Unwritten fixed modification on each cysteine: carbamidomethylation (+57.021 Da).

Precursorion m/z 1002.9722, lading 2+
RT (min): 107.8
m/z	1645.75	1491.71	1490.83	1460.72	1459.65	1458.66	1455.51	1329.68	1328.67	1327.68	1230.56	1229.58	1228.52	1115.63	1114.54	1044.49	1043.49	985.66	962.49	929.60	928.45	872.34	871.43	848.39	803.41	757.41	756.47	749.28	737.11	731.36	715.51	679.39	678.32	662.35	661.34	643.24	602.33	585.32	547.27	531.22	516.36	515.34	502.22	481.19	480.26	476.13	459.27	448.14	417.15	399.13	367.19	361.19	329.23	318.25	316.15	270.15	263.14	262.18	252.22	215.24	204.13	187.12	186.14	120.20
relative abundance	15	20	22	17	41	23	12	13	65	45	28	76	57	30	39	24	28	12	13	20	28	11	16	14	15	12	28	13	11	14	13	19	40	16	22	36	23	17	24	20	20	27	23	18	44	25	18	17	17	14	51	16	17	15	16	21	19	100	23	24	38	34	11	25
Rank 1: FNVDAMVNADGDLYLYGK (confidence 99%)
Modified residues: none
Formula: C90H133N21O29S
Calculated mass: 2003.9299 Da
Matched intensity: 53%
Bonds covered: 15 of 17
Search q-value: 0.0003
Source protein: Apolipoprotein Bb, tandem duplicate 1 isoform X1 (apobb.1, A0A8M2B7H0)
Protein positions: 1791-1808
Protein's organism: Danio rerio
Order taken from the database: F1-N2, G17-K18
Assigned peaks: 262.18 b2, 1228.52 y11, 367.19 y3, 1327.68 y12, 480.26 y4, 678.32 b6, 1114.54 y10, 204.13 y2, 643.24 y5, 187.12 y2-17, 1115.63 y10 M+1, 928.45 y8, 1043.49 y9, 756.47 y6, 476.13 b4, 547.27 b5, 1458.66 y13, 661.34 b6-17, 679.39 b6 M+1, 481.19 y4 M+1, 459.27 b4-17, 448.14 a4, 361.19 b3, 871.43 y7, 749.28 a7, 962.49 b9, 757.41 y6 M+1, 872.34 y7 M+1, 186.14 y2-18

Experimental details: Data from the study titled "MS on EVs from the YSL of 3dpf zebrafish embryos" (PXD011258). The sample was obtained from Danio rerio. Sample conditions: material: extracellular vesicles. Enzyme: trypsin. MS instrument: LTQ Orbitrap | fragmentation: HCD. Fragment masses are of low resolution, good to about 0.5 m/z.